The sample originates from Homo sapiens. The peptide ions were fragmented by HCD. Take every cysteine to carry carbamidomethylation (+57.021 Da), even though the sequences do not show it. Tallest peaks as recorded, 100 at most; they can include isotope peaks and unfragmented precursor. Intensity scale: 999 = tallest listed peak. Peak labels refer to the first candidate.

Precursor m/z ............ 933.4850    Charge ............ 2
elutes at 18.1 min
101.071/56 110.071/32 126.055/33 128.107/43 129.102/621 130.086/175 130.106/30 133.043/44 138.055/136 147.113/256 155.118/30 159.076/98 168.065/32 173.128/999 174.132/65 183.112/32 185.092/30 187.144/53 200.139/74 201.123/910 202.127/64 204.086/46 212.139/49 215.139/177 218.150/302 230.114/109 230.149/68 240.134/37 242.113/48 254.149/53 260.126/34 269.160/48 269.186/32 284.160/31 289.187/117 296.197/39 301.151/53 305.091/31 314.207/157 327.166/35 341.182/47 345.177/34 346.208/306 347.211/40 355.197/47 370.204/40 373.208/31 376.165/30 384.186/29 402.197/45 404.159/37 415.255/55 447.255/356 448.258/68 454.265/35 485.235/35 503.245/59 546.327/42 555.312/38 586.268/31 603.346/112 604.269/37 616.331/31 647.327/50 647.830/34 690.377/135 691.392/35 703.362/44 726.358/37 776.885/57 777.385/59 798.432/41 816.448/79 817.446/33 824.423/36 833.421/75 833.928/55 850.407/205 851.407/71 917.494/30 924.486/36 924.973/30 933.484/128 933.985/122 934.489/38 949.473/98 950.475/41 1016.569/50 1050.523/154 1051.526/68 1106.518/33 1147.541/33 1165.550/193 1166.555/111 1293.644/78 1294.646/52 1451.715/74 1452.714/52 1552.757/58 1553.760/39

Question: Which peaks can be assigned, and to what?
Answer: 159.08 int(TG), 173.13 a2, 174.13 a2 M+1, 183.11 b2-H2O, 187.14 int(LT-CO), 201.12 b2, 202.13 b2 M+1, 212.14 int(TK-H2O), 215.14 int(LT), 230.15 int(TK), 242.11 int(TGT-H2O), 260.13 int(TGT), 296.20 b3-H2O, 314.21 b3, 327.17 int(TKD-H2O), 345.18 int(TKD), 373.21 int(LTGT), 415.26 b4, 454.27 b5-H2O, 555.31 b6-H2O, 647.33 y13^2+, 647.83 y13^2+ M+1, 726.36 y15^2+, 776.89 y16^2+, 777.39 y16^2+ M+1, 798.43 b8-H2O, 816.45 b8, 817.45 b8 M+1, 824.42 y17-H2O^2+, 833.42 y17^2+, 833.93 y17^2+ M+1, 850.41 y9, 851.41 y9 M+1, 917.49 b9, 924.49 prec-H2O^2+, 924.97 prec-NH3^2+, 933.48 prec^2+, 933.99 prec^2+ M+1, 934.49 prec^2+ M+2, 949.47 y10, 950.48 y10 M+1, 1016.57 b10, 1050.52 y11, 1051.53 y11 M+1, 1147.54 y12-H2O, 1165.55 y12, 1166.56 y12 M+1, 1293.64 y13, 1294.65 y13 M+1, 1451.72 y15, 1452.71 y15 M+1, 1552.76 y16, 1553.76 y16 M+1

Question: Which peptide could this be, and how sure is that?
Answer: TVLTGTKDTVTTGVMGAVN[Deamidated], probability 90%

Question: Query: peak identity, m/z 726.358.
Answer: It is y15^2+ at m/z 726.358: the last 15 residues (GTKDTVTTGVMGAVN), charge 2+.

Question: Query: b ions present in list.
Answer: b2, b3, b4, b8, b9 and b10.

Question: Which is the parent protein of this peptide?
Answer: Perilipin-4 (PLIN4, Q96Q06), residues 196 to 214.